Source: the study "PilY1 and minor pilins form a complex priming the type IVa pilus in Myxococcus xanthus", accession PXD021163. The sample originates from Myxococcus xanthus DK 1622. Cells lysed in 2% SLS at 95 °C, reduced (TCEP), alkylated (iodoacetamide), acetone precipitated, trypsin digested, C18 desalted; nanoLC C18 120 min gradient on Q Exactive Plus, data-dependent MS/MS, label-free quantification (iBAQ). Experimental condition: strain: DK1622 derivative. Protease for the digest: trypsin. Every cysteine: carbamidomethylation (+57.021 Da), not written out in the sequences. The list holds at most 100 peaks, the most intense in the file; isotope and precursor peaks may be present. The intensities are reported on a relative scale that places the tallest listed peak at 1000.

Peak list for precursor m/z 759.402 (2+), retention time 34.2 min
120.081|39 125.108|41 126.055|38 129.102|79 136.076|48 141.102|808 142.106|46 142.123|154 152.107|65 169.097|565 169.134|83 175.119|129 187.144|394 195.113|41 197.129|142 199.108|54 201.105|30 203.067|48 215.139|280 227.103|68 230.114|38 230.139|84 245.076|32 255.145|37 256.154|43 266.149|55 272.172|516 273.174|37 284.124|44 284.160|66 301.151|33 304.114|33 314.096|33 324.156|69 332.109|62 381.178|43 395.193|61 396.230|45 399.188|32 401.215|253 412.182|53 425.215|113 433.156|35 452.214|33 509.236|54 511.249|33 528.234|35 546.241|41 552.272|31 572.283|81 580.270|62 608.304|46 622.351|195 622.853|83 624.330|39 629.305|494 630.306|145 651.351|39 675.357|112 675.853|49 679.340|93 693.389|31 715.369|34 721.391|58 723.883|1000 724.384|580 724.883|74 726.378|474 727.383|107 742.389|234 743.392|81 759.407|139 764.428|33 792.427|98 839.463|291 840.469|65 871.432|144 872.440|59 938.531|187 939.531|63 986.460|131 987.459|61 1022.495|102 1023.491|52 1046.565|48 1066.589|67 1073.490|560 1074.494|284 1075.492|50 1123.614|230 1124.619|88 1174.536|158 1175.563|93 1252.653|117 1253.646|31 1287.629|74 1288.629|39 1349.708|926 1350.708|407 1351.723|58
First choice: APPEGQVLPLDEPR
Assignment confidence: 99%
PTMs: none
Calculated monoisotopic mass: 1516.7886 Da
Intensity explained: 61%
Backbone bonds with an ion: 11 of 13
Source protein: Uncharacterized protein (MXAN_0572, Q1DET2)
Protein positions: 62-75
Protein's organism: Myxococcus xanthus
Marked peaks: [(175.119, "y1"), (272.172, "y2"), (401.215, "y3"), (726.378, "y6"), (839.463, "y7"), (938.531, "y8"), (1066.589, "y9"), (1123.614, "y10"), (1252.653, "y11"), (1349.708, "y12"), (675.357, "y12++"), (723.883, "y13++"), (169.097, "b2"), (266.149, "b3"), (395.193, "b4"), (452.214, "b5"), (580.270, "b6"), (679.340, "b7"), (792.427, "b8"), (255.145, "y2-NH3"), (715.369, "y13-NH3++"), (141.102, "a2"), (651.351, "a7"), (764.428, "a8"), (759.407, "p++"), (195.113, "internal-PP"), (199.108, "internal-PE-CO"), (227.103, "internal-PE"), (245.076, "internal-DE"), (284.124, "internal-PEG"), (324.156, "internal-PPE"), (381.178, "internal-PPEG"), (412.182, "internal-PEGQ"), (509.236, "internal-PPEGQ"), (511.249, "internal-PEGQV"), (608.304, "internal-PPEGQV"), (142.106, "a2 13C"), (273.174, "y2 13C"), (675.853, "y12++ 13C"), (724.384, "y13++ 13C"), (724.883, "y13++ 13C2"), (727.383, "y6 13C"), (840.469, "y7 13C"), (939.531, "y8 13C"), (1124.619, "y10 13C"), (1253.646, "y11 13C"), (1350.708, "y12 13C"), (1351.723, "y12 13C2")]